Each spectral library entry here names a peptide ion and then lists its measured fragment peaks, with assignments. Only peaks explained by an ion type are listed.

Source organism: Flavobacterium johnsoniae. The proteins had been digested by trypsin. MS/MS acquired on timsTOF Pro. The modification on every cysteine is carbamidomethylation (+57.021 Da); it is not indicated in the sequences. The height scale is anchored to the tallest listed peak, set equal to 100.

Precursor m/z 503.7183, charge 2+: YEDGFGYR
-----
- (265.118) 11 = a2
- (293.113) 4 = b2
- (321.157) 3 = y2-17
- (395.203) 10 = y3
- (408.144) 4 = b3
- (542.273) 6 = y4
- (599.295) 42 = y5
- (696.311) 2 = y6-18
- (697.290) 6 = y6-17
- (714.322) 100 = y6
- (843.364) 51 = y7
- (1006.422) 1 = precursor
-----
Chance of being right: 99%

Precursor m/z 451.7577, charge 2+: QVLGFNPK
-----
- (244.165) 21 = y2
- (341.183) 8 = y3-17
- (358.208) 14 = y3
- (432.223) 7 = internal LGFN
- (505.278) 13 = y4
- (527.300) 8 = b5-18
- (545.273) 6 = y5-17
- (562.301) 99 = y5
- (641.340) 30 = b6-18
- (658.356) 14 = y6-17
- (675.386) 100 = y6
-----
Chance of being right: 99%

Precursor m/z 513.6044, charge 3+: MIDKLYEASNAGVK
-----
- (217.136) 14 = a2
- (357.211) 27 = y4-17
- (374.236) 16 = y4
- (470.295) 33 = internal IDKL
- (520.274) 27 = internal DKLY
- (575.316) 32 = y6
- (646.351) 94 = y7
- (695.363) 19 = y13-18(2+)
- (775.392) 83 = y8
- (938.454) 100 = y9
- (1051.544) 27 = y10
- (1179.638) 49 = y11
- (1294.683) 41 = y12
-----
Chance of being right: 99%